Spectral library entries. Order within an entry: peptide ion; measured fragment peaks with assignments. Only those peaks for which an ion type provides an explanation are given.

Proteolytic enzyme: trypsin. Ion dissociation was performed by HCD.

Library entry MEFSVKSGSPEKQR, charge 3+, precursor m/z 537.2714
175.119 (8) <y1>
233.096 (40) <a2>
261.091 (41) <b2>
329.188 (18) <y5++>
444.729 (7) <y8++>
450.578 (18) <y12+++>
500.265 (7) <y9-NH3++>
508.779 (30) <y9++>
558.314 (16) <y10++>
601.829 (28) <y11++>
657.369 (20) <y5>
666.361 (9) <y12-H2O++>
675.364 (100) <y12++>
730.879 (9) <y13-H2O++>
739.886 (55) <y13++>
801.423 (18) <y7>
888.456 (44) <y8>
1016.551 (15) <y9>
Estimated probability: 99%

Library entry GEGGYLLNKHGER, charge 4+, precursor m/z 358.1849
136.076 (100) <immonium Y>
158.093 (2) <y1-NH3>
159.077 (31) <a2>
169.062 (3) <b2-H2O>
175.120 (15) <y1>
187.072 (11) <b2>
193.098 (17) <GY-CO internal>
195.088 (2) <HG internal>
199.181 (11) <LL-CO internal>
221.093 (3) <GY internal>
227.176 (4) <LL internal>
228.135 (4) <LN internal>
243.146 (7) <NK internal>
249.161 (10) <YL-CO internal>
249.626 (12) <y4++>
266.162 (2) <KH internal>
277.156 (4) <YL internal>
278.115 (6) <GGY internal>
313.674 (5) <y5++>
322.855 (3) <y8+++>
361.185 (28) <y3>
370.695 (19) <y6++>
418.725 (7) <y7-NH3++>
427.238 (29) <y7++>
481.217 (3) <y4-NH3>
483.780 (17) <y8++>
498.244 (57) <y4>
565.314 (2) <y9++>
626.339 (19) <y5>
723.358 (4) <y6-NH3>
740.383 (27) <y6>
853.466 (9) <y7>
Estimated probability: 99%

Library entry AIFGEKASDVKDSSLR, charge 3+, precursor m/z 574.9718
157.134 (51) <a2>
173.129 (4) <SL-CO internal>
175.120 (11) <y1>
185.129 (16) <b2>
201.124 (4) <SL internal>
228.172 (4) <VK internal>
334.141 (5) <FGE internal>
353.199 (16) <y6++>
402.734 (35) <y7++>
462.267 (17) <y4>
513.604 (41) <y14+++>
551.299 (8) <y15+++>
577.296 (42) <y5>
603.329 (14) <y11++>
667.852 (7) <y12++>
696.363 (38) <y13++>
705.390 (11) <y6>
760.895 (6) <y14-H2O++>
761.388 (8) <y14-NH3++>
769.899 (100) <y14++>
804.455 (9) <y7>
919.461 (29) <b9>
1006.516 (11) <y9>
1077.548 (12) <y10>
Estimated probability: 99%